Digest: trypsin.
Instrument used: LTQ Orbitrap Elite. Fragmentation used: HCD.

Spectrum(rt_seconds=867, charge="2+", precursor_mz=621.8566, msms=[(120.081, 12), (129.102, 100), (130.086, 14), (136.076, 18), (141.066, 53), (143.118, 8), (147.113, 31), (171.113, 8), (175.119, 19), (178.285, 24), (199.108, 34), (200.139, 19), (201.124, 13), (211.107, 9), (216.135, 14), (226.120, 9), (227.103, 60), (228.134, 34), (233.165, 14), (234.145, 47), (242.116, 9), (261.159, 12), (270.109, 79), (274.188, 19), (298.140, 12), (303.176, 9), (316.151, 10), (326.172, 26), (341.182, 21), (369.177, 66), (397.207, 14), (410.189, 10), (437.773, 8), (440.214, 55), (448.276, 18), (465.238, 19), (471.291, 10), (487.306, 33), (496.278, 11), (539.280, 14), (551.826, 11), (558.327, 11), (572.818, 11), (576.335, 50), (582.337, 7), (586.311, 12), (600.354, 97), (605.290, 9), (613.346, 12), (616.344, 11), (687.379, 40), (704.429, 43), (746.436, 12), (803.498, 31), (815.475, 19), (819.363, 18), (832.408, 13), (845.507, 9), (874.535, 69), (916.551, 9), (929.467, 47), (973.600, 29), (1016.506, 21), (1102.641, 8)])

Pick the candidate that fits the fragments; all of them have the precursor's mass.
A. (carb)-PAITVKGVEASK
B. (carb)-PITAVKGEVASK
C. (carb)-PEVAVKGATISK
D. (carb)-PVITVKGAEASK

The answer is C. Matched b and y ions stand at 5 for A, 5 for B, 17 for C and 5 for D.

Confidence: 0.90
Fragment matches: 147.113 (y1), 234.145 (y2), 448.276 (y4), 576.335 (y6), 704.429 (y7), 803.498 (y8), 874.535 (y9), 437.773 (y9++), 973.600 (y10), 487.306 (y10++), 1102.641 (y11), 551.826 (y11++), 141.066 (b1), 270.109 (b2), 369.177 (b3), 440.214 (b4), 539.280 (b5), 129.102 (y1-H2O), 130.086 (y1-NH3), 216.135 (y2-H2O), 558.327 (y6-H2O), 496.278 (b10-H2O++), 242.116 (a2), 341.182 (a3), 613.346 (p-NH3++), 143.118 (VA-CO internal), 171.113 (VA internal), 201.124 (IS internal)